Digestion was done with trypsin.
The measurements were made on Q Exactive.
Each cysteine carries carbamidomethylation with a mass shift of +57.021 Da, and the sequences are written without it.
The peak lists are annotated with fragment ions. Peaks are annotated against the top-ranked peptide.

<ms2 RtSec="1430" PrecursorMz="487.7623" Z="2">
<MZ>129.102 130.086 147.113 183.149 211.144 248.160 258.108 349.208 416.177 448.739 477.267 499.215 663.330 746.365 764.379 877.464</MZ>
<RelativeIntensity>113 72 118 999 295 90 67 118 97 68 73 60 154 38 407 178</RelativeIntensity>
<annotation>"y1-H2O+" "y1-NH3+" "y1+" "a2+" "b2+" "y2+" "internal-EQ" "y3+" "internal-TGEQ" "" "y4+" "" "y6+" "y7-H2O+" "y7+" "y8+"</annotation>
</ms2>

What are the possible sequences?
* PLTGEQTTK | 99%

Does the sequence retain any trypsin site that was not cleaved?
Missed cleavages: none.

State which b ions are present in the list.
b2.

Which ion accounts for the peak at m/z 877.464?
At m/z 877.464: y8+, corresponding to the last 8 residues (LTGEQTTK), charge 1+.